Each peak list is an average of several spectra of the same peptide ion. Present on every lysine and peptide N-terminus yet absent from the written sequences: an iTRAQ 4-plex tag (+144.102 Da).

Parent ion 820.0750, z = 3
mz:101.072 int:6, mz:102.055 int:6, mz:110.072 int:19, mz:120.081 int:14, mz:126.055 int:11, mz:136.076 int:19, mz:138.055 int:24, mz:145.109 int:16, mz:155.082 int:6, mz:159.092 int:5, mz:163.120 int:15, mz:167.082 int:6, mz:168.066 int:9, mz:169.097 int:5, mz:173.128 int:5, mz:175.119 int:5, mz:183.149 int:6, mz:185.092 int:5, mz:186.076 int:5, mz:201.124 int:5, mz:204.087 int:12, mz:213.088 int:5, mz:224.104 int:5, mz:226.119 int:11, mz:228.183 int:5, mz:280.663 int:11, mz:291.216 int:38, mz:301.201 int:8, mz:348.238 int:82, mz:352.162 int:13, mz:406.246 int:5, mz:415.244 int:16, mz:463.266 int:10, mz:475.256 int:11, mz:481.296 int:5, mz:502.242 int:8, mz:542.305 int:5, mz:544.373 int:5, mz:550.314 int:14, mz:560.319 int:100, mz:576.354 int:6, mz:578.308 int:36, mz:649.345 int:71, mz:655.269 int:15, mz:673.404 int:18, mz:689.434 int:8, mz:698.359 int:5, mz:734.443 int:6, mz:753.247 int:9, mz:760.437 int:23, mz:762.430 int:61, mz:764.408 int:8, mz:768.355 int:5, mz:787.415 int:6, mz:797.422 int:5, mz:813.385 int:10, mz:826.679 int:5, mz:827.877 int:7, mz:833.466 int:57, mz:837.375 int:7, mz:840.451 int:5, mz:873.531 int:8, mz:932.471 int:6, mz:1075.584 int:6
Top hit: GVNYALAPGS[Phospho]QTSDLSLPDGK
Confidence: 0.75
Lower-ranked matches: GVNYALAPGSQT[Phospho]SDLSLPDGK [0.15]; GVNYALAPGSQTS[Phospho]DLSLPDGK [0.05]
Protein match: H-2 class I histocompatibility antigen, K-D alpha chain (H2-K1, P01902)
Protein's organism: Mus musculus
Peak assignments under the best match:
mz,ion
101.072,Imm-Q
136.076,Imm-Y
145.109,intact tag
155.082,int(PG)
169.097,int(AP)
173.128,int(LS-CO)
185.092,int(PD-CO)
201.124,int(LS)
213.088,int(PD)
226.119,int(APG)
280.663,y4 2+
291.216,y1
301.201,b2
348.238,y2
415.244,b3
463.266,y3
542.305,y4-H2O
550.314,a4
560.319,y4
578.308,b4
649.345,b5
673.404,y5
734.443,a6
760.437,y6
762.430,b6
787.415,parent-H3PO4 3+
813.385,y14 2+
833.466,b7
1075.584,y9

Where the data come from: Sample origin: Mus musculus. Fragmentation: HCD.